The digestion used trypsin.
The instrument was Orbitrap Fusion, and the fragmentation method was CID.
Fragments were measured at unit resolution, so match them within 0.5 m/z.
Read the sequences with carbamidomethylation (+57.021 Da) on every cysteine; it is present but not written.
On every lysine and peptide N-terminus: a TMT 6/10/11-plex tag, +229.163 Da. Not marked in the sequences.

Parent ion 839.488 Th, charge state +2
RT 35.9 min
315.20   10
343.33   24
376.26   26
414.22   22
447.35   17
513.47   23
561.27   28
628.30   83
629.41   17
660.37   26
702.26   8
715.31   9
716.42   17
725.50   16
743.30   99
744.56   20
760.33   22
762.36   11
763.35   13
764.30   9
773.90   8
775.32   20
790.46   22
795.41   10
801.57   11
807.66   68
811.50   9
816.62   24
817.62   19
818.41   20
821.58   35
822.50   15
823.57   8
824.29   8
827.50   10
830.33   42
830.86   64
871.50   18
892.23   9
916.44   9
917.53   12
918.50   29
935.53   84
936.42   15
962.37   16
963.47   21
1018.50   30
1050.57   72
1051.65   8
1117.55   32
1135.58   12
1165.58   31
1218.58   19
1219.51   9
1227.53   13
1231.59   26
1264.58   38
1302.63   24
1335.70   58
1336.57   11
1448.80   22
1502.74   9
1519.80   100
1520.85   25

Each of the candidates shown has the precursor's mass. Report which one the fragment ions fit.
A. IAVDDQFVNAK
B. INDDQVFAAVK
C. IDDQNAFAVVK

A, IAVDDQFVNAK. Matches among the b and y ions: 20 for A, 5 for B and 4 for C.

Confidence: near certain
Peak annotations: {"a1": 315.20, "b1": 343.33, "y1": 376.26, "b2": 414.22, "y2": 447.35, "b3": 513.47, "y3": 561.27, "b4": 628.30, "b4 M+1": 629.41, "y4": 660.37, "b5": 743.30, "y5-NH3": 790.46, "y5": 807.66, "prec-H2O++": 830.86, "b6": 871.50, "y6-H2O": 917.53, "y6-NH3": 918.50, "y6": 935.53, "y6 M+1": 936.42, "b7": 1018.50, "y7": 1050.57, "y7 M+1": 1051.65, "b8": 1117.55, "y8": 1165.58, "b9": 1231.59, "y9": 1264.58, "b10": 1302.63, "y10": 1335.70, "y10 M+1": 1336.57}